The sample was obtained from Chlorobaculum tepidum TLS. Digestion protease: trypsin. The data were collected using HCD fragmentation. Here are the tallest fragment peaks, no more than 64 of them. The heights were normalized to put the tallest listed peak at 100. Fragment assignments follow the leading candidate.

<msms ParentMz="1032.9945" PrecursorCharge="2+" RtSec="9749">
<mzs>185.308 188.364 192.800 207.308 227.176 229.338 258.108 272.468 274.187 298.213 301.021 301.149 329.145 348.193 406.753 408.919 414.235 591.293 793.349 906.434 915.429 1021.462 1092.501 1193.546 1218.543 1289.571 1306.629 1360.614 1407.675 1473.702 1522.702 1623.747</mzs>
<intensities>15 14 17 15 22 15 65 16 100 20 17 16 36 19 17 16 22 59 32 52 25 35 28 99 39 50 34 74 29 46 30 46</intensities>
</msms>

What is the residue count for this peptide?
It contains 20 residues.

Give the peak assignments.
y2 +VR at 274.187 | y5 +MAD at 591.293 | y7 +SD at 793.349 | y8 +I at 906.434 | y9 +D at 1021.462 | y10 +A at 1092.501 | y11 +T at 1193.546 | y12 +I at 1306.629 | y13 +T at 1407.675 | y14 +D at 1522.702 | y15 +T at 1623.747 | b3 +AEG at 258.108 | b4 +A at 329.145 | a4 at 301.149

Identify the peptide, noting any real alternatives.
AEGALTDTITADISDMADVR, confident, 99%

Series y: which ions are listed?
y2, y5, y7, y8, y9, y10, y11, y12, y13, y14 and y15.